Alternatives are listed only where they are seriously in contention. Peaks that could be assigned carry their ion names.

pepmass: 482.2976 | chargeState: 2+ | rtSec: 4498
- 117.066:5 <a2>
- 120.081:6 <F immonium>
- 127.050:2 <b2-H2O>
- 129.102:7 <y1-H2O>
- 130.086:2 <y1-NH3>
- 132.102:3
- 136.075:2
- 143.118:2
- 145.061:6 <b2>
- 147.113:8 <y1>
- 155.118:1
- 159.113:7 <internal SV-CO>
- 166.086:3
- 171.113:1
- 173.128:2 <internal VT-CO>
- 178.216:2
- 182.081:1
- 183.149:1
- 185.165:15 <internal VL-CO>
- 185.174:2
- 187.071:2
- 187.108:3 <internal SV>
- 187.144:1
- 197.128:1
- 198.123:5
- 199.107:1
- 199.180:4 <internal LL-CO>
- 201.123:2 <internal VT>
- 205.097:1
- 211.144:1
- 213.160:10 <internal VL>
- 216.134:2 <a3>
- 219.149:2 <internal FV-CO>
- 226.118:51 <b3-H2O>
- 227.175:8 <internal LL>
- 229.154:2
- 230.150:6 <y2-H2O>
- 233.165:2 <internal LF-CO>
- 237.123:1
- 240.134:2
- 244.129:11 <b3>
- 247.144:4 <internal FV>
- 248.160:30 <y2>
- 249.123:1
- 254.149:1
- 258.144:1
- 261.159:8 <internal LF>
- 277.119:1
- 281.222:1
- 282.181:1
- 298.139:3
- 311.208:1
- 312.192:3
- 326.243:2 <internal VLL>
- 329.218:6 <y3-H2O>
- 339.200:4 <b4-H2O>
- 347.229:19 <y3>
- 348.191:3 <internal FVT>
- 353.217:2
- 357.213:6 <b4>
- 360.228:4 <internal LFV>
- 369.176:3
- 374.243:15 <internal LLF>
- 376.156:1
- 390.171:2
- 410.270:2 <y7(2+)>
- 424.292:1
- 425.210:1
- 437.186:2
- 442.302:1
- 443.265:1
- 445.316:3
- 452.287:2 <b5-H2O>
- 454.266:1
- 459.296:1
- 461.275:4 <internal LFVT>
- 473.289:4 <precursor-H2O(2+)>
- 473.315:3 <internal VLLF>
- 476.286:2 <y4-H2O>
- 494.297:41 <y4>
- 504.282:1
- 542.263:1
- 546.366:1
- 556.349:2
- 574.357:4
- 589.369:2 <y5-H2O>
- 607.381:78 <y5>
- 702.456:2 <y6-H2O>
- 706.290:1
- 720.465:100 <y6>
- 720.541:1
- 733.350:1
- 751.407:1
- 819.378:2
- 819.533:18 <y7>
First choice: GSVLLFVTK
Match confidence: 0.99
Modifications: none; Formula: C46H78N10O12; Monoisotopic mass: 962.5801 Da; Matched intensity: 86%; Backbone bonds with an ion: 7 of 8; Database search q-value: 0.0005; Observed mass: 962.581 Da; Order taken from the database: G1-S2

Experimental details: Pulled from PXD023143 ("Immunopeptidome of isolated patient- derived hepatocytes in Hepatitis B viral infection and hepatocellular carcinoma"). The sample was prepared from Homo sapiens. Conditions of this sample: extract: HLA-I bound peptides (immunoprecipitation). Keep in mind that nobody digested this sample with a protease before measuring it. Peptides were fragmented with HCD and the spectra were recorded on Orbitrap Fusion Lumos.